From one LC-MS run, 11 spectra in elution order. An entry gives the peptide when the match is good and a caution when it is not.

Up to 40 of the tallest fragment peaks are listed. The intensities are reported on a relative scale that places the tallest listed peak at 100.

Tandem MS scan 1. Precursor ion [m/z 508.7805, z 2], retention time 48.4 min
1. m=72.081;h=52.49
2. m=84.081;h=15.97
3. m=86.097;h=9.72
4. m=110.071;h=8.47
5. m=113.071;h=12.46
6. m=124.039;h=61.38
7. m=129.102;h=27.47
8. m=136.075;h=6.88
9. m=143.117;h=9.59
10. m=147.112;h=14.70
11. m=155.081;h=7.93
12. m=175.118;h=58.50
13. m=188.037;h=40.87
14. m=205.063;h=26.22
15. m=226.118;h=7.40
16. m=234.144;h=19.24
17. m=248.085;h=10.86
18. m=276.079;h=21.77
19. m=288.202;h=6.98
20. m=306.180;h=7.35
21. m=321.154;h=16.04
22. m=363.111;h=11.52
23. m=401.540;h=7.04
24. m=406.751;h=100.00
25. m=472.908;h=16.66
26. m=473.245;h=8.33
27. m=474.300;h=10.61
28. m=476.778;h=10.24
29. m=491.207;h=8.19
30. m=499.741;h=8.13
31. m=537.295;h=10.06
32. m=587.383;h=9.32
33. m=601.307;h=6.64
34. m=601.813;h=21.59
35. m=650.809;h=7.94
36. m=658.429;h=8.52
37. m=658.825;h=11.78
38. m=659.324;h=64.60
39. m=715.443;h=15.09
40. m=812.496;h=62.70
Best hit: GM(ox)PGAIAK(cam)AK
Confidence: 70%
Explained peaks: 84.081 = imm. K-NH3, 86.097 = imm. L/I, 129.102 = y1-H2O+, 147.112 = y1+, 205.063 = b2+, 226.118 = internal PGA, 406.751 = y8++, 474.300 = y4+, 476.778 = prec-CH4SO++, 587.383 = y5+, 715.443 = y7+, 812.496 = y8+

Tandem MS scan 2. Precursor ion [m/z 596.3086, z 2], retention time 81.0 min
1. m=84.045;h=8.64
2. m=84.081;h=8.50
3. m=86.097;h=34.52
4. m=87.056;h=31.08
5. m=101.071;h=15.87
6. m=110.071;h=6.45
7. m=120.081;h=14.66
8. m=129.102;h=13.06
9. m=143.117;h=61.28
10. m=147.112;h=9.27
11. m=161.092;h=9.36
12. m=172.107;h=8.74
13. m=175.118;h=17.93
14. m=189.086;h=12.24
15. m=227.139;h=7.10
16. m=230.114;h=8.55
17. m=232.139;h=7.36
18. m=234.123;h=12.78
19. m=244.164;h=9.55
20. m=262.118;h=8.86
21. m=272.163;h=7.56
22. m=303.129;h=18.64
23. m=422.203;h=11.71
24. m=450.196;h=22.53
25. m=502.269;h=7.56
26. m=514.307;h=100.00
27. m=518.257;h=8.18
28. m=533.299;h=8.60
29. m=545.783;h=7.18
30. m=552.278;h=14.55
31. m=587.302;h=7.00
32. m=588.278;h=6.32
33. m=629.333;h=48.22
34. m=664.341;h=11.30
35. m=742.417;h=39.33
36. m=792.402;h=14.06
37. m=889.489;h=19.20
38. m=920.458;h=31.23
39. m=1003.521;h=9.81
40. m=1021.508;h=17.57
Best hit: TSNFIDPK(cam)GR
Confidence: 60%
Other candidates: TSNFLDPK(cam)GR (confidence 15%)
Leucine and isoleucine cannot be told apart here.
Explained peaks for the first candidate: 86.097 = imm. L/I, 87.056 = imm. N, 120.081 = imm. F, 161.092 = a2+, 175.118 = y1+, 189.086 = b2+, 232.139 = y2+, 234.123 = internal NF-CO, 262.118 = internal NF, 303.129 = b3+, 422.203 = a4+, 450.196 = b4+, 502.269 = y8++, 514.307 = y4+, 545.783 = y9++, 587.302 = prec-H2O++, 629.333 = y5+, 742.417 = y6+, 889.489 = y7+, 1003.521 = y8+

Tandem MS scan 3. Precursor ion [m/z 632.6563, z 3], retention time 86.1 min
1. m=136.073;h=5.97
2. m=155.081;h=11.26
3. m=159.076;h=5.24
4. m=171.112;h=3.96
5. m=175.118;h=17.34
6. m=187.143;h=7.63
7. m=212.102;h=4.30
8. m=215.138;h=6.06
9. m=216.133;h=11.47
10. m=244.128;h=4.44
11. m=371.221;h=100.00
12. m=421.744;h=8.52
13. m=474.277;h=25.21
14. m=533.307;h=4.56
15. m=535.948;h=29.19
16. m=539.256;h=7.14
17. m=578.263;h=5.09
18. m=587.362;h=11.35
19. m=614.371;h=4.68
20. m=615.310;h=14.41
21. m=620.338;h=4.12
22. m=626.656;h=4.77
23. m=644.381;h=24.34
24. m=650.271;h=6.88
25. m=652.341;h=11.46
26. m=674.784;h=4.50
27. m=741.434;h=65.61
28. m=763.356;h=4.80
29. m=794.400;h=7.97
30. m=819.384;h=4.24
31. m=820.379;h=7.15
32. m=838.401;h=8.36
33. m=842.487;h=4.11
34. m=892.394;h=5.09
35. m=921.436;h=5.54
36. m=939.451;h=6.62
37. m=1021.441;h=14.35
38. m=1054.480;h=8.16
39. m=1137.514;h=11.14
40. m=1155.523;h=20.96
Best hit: not identified

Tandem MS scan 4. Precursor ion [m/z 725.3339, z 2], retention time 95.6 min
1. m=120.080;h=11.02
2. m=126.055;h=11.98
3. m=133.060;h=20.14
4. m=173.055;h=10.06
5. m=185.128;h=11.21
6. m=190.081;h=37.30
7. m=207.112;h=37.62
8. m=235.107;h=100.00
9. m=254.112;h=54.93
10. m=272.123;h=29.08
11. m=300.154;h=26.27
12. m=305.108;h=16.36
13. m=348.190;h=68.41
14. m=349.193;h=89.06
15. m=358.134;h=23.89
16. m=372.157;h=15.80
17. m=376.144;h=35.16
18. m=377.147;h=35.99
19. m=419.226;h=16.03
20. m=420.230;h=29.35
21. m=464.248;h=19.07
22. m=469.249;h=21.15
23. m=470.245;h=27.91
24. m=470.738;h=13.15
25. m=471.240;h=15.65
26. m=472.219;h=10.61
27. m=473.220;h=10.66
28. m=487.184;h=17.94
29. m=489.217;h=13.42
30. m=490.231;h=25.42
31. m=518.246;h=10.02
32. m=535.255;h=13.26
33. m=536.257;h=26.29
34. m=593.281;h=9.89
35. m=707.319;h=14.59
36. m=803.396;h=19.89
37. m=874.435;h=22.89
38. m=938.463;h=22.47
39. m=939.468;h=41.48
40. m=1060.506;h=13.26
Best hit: ELM(ox)DAANEAGSAVR
Confidence: 60%
Explained peaks: 372.157 = b3-H2O+, 487.184 = b4-H2O+, 803.396 = y8+, 874.435 = y9+, 1060.506 = y11+

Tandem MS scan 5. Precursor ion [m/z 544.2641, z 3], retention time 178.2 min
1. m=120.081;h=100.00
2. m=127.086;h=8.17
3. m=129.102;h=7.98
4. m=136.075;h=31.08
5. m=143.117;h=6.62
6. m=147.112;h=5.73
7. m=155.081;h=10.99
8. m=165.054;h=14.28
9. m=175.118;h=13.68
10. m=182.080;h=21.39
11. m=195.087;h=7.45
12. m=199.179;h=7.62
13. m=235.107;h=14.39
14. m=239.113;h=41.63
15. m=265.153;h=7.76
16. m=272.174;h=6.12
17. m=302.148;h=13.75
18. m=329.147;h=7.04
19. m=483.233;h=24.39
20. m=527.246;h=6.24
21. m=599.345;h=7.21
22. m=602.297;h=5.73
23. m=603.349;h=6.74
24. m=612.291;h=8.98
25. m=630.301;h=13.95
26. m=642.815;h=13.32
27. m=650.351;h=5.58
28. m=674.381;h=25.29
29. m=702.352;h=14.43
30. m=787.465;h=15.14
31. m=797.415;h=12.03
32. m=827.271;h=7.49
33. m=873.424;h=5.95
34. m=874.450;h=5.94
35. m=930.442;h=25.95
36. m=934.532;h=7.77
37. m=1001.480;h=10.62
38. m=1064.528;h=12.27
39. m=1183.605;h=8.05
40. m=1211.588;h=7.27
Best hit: HTPFFAGYRPQFY
Confidence: 99%
Matched intensity: 53%
Explained peaks: 120.081 = imm. F, 136.075 = imm. Y, 182.080 = y1+, 239.113 = b2+, 329.147 = y2+, 483.233 = b4+, 612.291 = b5-H2O+, 630.301 = b5+, 642.815 = b11-H2O++, 873.424 = y6+, 930.442 = y7+, 1001.480 = y8+

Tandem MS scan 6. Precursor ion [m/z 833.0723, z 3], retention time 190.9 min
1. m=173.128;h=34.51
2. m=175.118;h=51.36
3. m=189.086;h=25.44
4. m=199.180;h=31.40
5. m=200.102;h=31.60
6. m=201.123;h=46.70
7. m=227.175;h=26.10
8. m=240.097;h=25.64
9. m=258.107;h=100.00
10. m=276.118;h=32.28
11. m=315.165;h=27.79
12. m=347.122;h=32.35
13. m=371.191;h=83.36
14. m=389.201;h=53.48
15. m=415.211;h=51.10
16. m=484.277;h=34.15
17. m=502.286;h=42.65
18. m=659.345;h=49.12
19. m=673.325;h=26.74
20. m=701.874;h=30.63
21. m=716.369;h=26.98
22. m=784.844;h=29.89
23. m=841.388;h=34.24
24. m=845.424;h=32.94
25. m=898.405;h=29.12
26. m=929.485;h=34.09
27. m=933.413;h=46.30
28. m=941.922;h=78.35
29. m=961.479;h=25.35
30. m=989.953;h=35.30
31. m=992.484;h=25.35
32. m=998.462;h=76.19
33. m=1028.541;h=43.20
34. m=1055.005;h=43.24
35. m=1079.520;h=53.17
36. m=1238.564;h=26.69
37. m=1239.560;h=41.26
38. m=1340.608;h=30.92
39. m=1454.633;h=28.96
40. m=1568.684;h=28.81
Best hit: TSSLIISNLNNTC(cam)SFTN(deam)TIHMK
Confidence: 90%
Matched intensity: 75%
Explained peaks: 173.128 = internal SL-CO, 189.086 = b2+, 199.180 = internal LI-CO, 201.123 = internal SL, 227.175 = internal LI, 258.107 = b3-H2O+, 276.118 = b3+, 315.165 = internal ISN, 371.191 = b4-H2O+, 389.201 = b4+, 415.211 = y3+, 484.277 = b5-H2O+, 502.286 = b5+, 784.844 = y13++, 841.388 = y14++, 845.424 = y7+, 898.405 = y15++, 933.413 = y16-NH3++, 941.922 = y16++, 989.953 = y17-NH3++, 992.484 = y8+, 998.462 = y17++, 1055.005 = y18++, 1079.520 = y9+, 1239.560 = y10+, 1340.608 = y11+, 1454.633 = y12+, 1568.684 = y13+

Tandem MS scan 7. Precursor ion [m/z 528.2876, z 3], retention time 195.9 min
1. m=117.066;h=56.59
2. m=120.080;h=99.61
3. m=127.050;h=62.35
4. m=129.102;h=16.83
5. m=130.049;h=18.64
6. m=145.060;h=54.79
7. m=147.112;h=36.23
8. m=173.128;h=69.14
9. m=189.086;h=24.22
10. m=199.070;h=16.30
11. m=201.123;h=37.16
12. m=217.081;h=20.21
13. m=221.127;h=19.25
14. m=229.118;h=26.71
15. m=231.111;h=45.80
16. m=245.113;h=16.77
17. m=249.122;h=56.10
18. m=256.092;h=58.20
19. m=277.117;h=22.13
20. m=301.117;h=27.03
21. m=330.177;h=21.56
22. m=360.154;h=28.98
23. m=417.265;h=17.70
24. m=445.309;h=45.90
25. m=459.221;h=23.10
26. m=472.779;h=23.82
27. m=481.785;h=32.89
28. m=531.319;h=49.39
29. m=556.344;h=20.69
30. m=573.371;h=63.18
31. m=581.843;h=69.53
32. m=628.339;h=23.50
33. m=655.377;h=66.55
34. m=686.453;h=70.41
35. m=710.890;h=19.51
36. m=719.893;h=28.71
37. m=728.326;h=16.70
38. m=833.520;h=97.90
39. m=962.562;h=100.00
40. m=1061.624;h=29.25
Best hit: GSEFTVEFLQK(cam)LK
Confidence: 75%
Explained peaks: 117.066 = a2+, 120.080 = imm. F, 127.050 = b2-H2O+, 129.102 = y1-H2O+, 145.060 = b2+, 147.112 = y1+, 173.128 = internal TV-CO, 189.086 = internal SE-CO, 199.070 = internal SE-H2O, 201.123 = internal TV, 217.081 = internal SE, 221.127 = internal FT-CO, 229.118 = internal VE, 231.111 = internal FT-H2O, 249.122 = internal FT, 256.092 = b3-H2O+, 277.117 = internal EF, 417.265 = y6++, 445.309 = y3+, 472.779 = y7-H2O++, 481.785 = y7++, 531.319 = y8++, 556.344 = y4-NH3+, 573.371 = y4+, 581.843 = y9++, 655.377 = y10++, 686.453 = y5+, 710.890 = y11-H2O++, 719.893 = y11++, 833.520 = y6+, 962.562 = y7+, 1061.624 = y8+

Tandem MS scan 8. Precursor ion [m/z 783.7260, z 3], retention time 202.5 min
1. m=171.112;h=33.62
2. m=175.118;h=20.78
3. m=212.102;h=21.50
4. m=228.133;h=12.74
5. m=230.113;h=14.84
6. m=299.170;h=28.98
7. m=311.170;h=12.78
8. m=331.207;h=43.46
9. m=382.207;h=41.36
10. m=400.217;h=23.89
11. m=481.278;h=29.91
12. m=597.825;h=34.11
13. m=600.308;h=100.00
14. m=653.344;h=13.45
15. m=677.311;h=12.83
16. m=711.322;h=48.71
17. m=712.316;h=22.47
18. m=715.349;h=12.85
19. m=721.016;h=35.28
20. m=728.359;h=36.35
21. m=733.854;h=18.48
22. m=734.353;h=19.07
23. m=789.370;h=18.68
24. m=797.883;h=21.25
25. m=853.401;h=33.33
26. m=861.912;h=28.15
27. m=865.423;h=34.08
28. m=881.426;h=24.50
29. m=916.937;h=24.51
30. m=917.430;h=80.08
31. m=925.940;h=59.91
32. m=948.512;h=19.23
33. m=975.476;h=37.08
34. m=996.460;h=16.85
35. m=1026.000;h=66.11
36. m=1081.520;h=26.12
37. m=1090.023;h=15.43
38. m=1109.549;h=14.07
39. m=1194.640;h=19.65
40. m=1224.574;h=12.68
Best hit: EVYK(cam)ALSIDAGTYVAGFSNMR
Confidence: 20%
Other candidates: (cam)-EVYKALSIDAGTYVAGFSNMR (confidence 5%)
The site of the modification is ambiguous.
Explained peaks for the first candidate: 175.118 = y1+, 653.344 = b12++, 711.322 = y6+, 881.426 = y8+

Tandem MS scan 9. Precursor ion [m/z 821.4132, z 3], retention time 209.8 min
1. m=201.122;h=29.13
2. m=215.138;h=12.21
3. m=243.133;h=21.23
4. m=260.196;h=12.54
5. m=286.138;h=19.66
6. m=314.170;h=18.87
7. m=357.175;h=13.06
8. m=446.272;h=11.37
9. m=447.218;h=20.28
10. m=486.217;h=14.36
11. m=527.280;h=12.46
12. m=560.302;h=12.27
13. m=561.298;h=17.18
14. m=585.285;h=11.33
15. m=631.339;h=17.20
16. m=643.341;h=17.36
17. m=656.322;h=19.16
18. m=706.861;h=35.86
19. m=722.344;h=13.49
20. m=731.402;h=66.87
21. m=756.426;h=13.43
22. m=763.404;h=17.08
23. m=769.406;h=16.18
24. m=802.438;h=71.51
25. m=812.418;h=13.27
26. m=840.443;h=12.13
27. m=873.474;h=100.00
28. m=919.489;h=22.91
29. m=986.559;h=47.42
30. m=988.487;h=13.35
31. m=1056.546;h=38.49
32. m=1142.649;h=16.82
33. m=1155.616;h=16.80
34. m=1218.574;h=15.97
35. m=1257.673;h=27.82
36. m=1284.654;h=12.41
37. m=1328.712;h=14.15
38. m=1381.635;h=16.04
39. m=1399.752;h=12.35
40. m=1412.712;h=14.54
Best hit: unassigned

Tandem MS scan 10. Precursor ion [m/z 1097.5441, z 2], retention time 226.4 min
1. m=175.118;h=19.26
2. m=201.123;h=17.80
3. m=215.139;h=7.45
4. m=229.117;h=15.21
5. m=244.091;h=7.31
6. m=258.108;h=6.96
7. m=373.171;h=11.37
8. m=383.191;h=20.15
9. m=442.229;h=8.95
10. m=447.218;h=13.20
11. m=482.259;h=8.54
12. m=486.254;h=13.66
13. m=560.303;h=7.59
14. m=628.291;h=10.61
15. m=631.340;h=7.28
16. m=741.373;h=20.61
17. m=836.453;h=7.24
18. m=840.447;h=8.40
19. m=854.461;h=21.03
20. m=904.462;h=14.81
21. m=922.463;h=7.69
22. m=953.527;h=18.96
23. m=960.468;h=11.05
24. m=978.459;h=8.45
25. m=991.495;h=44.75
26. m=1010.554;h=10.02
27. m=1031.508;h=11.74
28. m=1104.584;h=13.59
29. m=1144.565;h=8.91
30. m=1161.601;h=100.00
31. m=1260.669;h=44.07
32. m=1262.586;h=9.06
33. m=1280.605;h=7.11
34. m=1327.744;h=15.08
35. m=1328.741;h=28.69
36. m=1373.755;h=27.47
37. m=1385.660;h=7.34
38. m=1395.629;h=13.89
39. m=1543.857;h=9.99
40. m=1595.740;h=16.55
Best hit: TGVDIISLDW(ox)TVDM(ox)AEGLAR
Confidence: 35%
Explained peaks: 175.118 = y1+, 373.171 = b4+, 486.254 = b5+, 960.468 = y17-NH3++, 1262.586 = y11-H2O+, 1280.605 = y11+, 1395.629 = y12+, 1595.740 = y14+

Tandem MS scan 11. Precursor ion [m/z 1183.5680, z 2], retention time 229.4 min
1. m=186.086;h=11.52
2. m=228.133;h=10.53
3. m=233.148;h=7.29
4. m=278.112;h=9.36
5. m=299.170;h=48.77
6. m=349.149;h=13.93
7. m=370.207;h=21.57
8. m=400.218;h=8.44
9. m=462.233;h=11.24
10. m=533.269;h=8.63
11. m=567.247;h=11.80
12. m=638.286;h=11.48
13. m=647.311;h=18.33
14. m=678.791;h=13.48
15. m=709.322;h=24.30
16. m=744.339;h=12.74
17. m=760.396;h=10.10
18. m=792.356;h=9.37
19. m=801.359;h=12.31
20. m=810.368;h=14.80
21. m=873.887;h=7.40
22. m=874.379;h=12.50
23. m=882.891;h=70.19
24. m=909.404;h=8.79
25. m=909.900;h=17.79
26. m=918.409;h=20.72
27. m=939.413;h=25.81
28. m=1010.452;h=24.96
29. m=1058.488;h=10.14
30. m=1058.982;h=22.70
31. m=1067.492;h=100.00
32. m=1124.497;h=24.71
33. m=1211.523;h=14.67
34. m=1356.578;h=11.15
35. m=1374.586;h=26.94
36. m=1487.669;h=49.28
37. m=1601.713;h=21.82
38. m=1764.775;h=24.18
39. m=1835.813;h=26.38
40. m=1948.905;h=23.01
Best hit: HGLSGDAATEANSYINYAINALT
Confidence: 99%
Matched intensity: 96%
Explained peaks: 186.086 = internal AN, 228.133 = internal IN, 233.148 = y2+, 278.112 = internal NY, 299.170 = internal AIN, 349.149 = internal NYA, 370.207 = internal AINA, 400.218 = y4-H2O+, 462.233 = internal INYA, 567.247 = b6+, 638.286 = b7+, 678.791 = b14-H2O++, 709.322 = b8+, 744.339 = b15++, 792.356 = b9-H2O+, 801.359 = b16++, 810.368 = b9+, 873.887 = b17-H2O++, 874.379 = b17-NH3++, 882.891 = b17++, 909.404 = b18-H2O++, 909.900 = b18-NH3++, 918.409 = b18++, 939.413 = b10+, 1010.452 = b11+, 1058.488 = b21-H2O++, 1058.982 = b21-NH3++, 1067.492 = b21++, 1124.497 = b12+, 1211.523 = b13+, 1356.578 = b14-H2O+, 1374.586 = b14+, 1487.669 = b15+, 1601.713 = b16+, 1764.775 = b17+, 1835.813 = b18+, 1948.905 = b19+

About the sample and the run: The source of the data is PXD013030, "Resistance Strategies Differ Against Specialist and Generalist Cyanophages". Sample details: organism: Synechococcus; treatment: cyanophage infection. Cleavage enzyme: trypsin. Instrument used: Q Exactive. Fragmentation used: HCD.